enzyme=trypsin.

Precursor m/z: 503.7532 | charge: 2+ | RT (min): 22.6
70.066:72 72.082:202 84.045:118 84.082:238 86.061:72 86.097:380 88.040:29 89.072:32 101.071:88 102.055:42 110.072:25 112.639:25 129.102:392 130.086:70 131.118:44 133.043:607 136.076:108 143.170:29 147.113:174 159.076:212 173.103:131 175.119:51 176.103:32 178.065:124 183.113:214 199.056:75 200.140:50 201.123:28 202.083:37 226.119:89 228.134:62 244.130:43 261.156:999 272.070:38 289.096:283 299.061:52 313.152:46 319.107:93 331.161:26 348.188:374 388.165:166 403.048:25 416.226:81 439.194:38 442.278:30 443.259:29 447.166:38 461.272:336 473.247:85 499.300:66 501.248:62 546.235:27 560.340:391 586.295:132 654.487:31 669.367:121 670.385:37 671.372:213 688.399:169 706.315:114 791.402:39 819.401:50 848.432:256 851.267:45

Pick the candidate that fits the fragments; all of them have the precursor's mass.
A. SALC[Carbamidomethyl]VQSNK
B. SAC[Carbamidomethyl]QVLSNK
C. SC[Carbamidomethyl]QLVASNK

SAC[Carbamidomethyl]QVLSNK, candidate B. Matched b and y ions: 5 for A, 11 for B and 3 for C.

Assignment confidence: 0.99
Fragment annotation:
- 72.082: Imm-V
- 84.045: Imm-Q-NH3
- 84.082: Imm-K-NH3
- 86.097: Imm-L/I
- 101.071: Imm-Q
- 129.102: y1-H2O
- 130.086: y1-NH3
- 133.043: Imm-C(cam)
- 147.113: y1
- 159.076: b2
- 183.113: LS-H2O internal
- 200.140: QV-CO internal
- 201.123: LS internal
- 202.083: SN internal
- 228.134: QV internal
- 244.130: y2-NH3
- 261.156: y2
- 289.096: C[Carbamidomethyl]Q internal
- 319.107: b3
- 331.161: y3-NH3
- 348.188: y3
- 388.165: C[Carbamidomethyl]QV internal
- 443.259: y4-H2O
- 447.166: b4
- 461.272: y4
- 501.248: C[Carbamidomethyl]QVL internal
- 546.235: b5
- 560.340: y5
- 670.385: y6-H2O
- 671.372: y6-NH3
- 688.399: y6
- 848.432: y7